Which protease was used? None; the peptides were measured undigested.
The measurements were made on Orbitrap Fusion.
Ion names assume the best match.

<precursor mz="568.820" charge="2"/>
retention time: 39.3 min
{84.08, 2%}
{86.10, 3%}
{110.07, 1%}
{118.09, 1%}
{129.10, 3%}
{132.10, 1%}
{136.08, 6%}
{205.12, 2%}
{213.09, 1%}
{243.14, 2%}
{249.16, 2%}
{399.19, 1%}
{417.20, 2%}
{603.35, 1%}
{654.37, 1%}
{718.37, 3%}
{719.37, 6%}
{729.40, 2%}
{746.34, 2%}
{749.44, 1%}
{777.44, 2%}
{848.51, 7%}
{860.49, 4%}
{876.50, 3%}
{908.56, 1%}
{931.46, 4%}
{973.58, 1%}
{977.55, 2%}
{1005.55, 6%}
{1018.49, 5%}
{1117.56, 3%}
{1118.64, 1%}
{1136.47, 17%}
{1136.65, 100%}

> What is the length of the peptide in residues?
9 amino acid residues.

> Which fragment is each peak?
imm(K-NH3) = 84.08 | imm(L/I) = 86.10 | y(1) = 132.10 | imm(Y) = 136.08 | y(2)-H2O = 243.14 | a(2) = 249.16 | a(6) = 749.44 | b(6) = 777.44 | a(7) = 848.51 | y(7) = 860.49 | b(7) = 876.50 | y(8) = 973.58 | a(8) = 977.55 | b(8) = 1005.55 | precursor = 1136.65

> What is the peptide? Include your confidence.
YLKRESVEL (confidence 99%)